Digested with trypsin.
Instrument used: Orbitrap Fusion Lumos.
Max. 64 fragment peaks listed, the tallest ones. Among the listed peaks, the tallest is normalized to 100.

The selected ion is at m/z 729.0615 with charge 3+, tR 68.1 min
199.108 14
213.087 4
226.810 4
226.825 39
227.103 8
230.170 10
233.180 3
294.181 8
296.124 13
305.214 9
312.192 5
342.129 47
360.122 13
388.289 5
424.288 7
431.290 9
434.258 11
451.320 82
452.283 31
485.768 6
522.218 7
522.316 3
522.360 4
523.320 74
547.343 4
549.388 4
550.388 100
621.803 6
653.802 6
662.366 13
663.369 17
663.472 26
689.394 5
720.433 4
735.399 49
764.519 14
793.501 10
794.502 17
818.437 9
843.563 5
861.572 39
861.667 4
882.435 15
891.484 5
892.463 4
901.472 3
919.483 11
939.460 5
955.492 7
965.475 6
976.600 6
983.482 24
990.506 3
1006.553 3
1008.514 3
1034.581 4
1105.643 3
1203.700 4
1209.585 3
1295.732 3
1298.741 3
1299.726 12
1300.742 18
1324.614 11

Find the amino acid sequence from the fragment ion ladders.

A precursor at m/z 729.0615 with charge 3+ means a neutral mass of 2184.163 Da.

y-ion series, C-terminus onward, starting at 19.018 (water plus a proton):
y1 451.320: +432.302 = K(+304.21)
y2 550.388: +99.068 = V
y3 663.472: +113.084 = L/I
y4 764.519: +101.047 = T
y5 861.572: +97.053 = P
y6 976.600: +115.028 = D
y7 1105.643: +129.043 = E
Final y -> MH+: 1079.53 = an unresolved gap

b series, N-terminal residue first, counted from a proton (1.007):
b1 452.283: +451.276 = F with the terminal +304.21
b2 523.320: +71.037 = A
b4 735.399: +212.079 = possibly D + P (order not shown)
b5 882.435: +147.036 = M(+15.99)
b6 983.482: +101.047 = T
b8 1209.585: +226.103 = possibly E + P (order not shown)
b9 1324.614: +115.029 = D

The complement of y 1105.643 lies 97.05 from b 983.482: P

Sequence with mass gaps: (+304.21)-FA[212.079]M(+15.99)TPEDPTLVK(+304.21). Mass does not tell L from I, so L stands for either.

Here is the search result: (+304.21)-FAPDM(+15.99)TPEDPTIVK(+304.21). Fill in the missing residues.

212.079: PD, 212.080 by calculation
Calculated mass 2184.163 Da; observed 2184.163 Da.

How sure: 99%
Interpreted peaks: 550.39 y2, 451.32 y1, 523.32 b2, 735.40 b4, 342.13 int(PED), 861.57 y5, 452.28 b1, 663.47 y3, 983.48 b6, 882.44 b5, 199.11 int(TP), 764.52 y4, 360.12 int(PDM(+15.99)), 1324.61 b9, 919.48 b6-CH4SO, 818.44 b5-CH4SO, 431.29 y5 2+, 305.21 whole tag, 294.18 int(PTI-H2O), 227.10 int(PE), 955.49 a6, 424.29 a1, 976.60 y6, 965.48 b6-H2O, 312.19 int(PTI), 843.56 y5-H2O, 213.09 int(PD), 1105.64 y7, 1209.59 b8